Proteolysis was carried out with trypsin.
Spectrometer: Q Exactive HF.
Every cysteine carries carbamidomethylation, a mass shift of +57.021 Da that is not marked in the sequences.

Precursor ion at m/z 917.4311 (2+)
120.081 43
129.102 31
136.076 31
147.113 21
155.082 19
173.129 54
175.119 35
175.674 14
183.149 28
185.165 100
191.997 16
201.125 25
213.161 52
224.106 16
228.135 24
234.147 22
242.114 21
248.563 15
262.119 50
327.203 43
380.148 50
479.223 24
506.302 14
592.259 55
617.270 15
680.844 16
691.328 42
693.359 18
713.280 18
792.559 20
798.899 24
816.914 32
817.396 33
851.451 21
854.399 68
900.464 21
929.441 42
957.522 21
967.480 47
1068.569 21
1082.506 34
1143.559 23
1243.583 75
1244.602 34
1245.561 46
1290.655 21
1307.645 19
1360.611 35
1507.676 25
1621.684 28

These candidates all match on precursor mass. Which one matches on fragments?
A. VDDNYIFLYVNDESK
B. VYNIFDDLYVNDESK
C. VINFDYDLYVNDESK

Answer: C
b and y ions matched: 6 for A, 7 for B and 13 for C.

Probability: 99%
Assignments: 147.113 is y1 | 234.147 is y2 | 592.259 is y5 | 691.328 is y6 | 854.399 is y7 | 967.480 is y8 | 1082.506 is y9 | 1245.561 is y10 | 1360.611 is y11 | 1507.676 is y12 | 1621.684 is y13 | 213.161 is b2 | 327.203 is b3 | 1143.559 is b9 | 129.102 is y1-H2O | 185.165 is a2 | 228.135 is int. IN | 262.119 is int. NF | 120.081 is imm. F | 136.076 is imm. Y